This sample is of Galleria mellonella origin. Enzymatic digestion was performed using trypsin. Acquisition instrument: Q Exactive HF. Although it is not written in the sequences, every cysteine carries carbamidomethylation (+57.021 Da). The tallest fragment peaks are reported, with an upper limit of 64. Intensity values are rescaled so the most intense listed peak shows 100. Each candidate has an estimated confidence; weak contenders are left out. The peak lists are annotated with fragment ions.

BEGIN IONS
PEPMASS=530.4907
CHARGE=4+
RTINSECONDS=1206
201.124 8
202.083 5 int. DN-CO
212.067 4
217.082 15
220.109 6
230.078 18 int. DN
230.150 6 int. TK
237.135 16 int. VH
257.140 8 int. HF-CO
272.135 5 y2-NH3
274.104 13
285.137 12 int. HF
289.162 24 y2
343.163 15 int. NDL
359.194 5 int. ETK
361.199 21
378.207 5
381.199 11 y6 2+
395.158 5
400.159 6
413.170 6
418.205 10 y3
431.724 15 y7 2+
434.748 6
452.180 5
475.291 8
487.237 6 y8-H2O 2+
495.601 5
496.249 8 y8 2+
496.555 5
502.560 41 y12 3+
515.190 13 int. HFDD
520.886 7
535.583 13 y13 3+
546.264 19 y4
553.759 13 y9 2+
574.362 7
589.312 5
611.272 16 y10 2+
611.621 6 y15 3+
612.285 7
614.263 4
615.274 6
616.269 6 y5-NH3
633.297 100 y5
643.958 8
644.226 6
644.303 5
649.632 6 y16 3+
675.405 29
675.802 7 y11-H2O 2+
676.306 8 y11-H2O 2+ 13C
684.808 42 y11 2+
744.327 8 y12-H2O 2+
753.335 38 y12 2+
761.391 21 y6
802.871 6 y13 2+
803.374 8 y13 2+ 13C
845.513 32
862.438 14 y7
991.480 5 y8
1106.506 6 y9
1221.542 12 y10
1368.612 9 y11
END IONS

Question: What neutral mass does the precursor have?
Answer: The value is 2117.934 Da, the product of (m/z − 1.00728) and 4.

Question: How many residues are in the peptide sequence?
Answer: Its length is 18 residues.

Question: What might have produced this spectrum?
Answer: GDNDLVHFDDETKSQENR (very strong)

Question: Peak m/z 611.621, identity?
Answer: m/z 611.621 corresponds to y15 3+, i.e. the last 15 residues (DLVHFDDETKSQENR), charge 3+.

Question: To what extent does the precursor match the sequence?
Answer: Compared with the calculated m/z (530.4885), the error amounts to +4.1 ppm.